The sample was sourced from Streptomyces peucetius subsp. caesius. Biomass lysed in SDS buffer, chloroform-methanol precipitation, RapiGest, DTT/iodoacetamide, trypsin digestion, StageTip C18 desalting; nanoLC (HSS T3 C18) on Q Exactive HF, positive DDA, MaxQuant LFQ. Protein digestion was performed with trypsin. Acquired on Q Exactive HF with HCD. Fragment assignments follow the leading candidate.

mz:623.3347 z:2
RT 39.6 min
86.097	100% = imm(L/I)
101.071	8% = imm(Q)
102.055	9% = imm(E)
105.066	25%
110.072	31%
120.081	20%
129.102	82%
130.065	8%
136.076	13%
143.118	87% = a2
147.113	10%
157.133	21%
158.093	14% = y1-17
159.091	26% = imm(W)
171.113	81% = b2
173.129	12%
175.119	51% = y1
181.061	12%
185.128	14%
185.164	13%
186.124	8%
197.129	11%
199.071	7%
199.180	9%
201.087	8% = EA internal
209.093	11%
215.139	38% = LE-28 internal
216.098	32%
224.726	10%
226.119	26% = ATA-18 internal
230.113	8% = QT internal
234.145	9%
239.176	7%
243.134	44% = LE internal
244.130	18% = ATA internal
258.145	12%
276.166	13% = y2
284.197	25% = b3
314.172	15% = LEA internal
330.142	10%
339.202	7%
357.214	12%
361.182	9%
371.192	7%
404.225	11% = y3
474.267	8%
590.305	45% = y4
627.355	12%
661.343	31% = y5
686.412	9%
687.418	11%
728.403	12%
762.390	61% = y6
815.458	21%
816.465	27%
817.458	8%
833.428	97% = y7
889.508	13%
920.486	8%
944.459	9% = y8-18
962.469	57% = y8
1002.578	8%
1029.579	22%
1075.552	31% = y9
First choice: AVLEATAWQTR (0.99)
Modified residues: none
Calculated monoisotopic mass: 1244.6513 Da
Precursor error: +2.8 ppm
Matched intensity: 61%
Backbone bonds with an ion: 9 of 10
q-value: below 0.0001
Measured neutral mass: 1244.655 Da